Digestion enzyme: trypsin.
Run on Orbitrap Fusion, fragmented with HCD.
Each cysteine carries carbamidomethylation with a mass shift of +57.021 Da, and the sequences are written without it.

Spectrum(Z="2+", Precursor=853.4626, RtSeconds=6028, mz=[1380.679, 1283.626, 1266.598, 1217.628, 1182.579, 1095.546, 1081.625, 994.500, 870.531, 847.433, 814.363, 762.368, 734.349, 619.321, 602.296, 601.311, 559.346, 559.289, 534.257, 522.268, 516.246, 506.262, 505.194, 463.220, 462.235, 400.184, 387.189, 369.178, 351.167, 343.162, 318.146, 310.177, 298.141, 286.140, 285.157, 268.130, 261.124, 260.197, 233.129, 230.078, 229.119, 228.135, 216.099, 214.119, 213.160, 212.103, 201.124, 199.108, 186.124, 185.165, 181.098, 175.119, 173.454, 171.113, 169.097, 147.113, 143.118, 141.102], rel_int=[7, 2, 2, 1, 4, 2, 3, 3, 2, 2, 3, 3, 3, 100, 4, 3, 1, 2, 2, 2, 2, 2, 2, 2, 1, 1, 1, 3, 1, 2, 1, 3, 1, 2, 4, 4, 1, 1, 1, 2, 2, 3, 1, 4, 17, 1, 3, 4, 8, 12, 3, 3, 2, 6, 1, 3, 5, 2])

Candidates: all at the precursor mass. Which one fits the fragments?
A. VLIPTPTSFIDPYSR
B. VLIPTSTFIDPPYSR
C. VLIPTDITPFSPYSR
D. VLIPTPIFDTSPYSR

Candidate B, VLIPTSTFIDPPYSR. b and y ions matched: 6 for A, 11 for B, 6 for C and 6 for D.

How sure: 0.99
Peak assignments: 171.113 (int. PT-CO); 175.119 (y1); 181.098 (int. PT-H2O); 185.165 (a2); 199.108 (int. PT); 201.124 (int. ID-CO); 213.160 (b2); 229.119 (int. ID); 233.129 (int. PY-CO); 261.124 (int. PY); 268.130 (int. PTS-H2O); 286.140 (int. PTS); 387.189 (int. PTST); 522.268 (y4); 534.257 (int. PTSTF); 601.311 (y5-H2O); 602.296 (y5-NH3); 619.321 (y5); 734.349 (y6); 847.433 (y7); 994.500 (y8); 1095.546 (y9); 1182.579 (y10); 1266.598 (y11-NH3); 1283.626 (y11); 1380.679 (y12)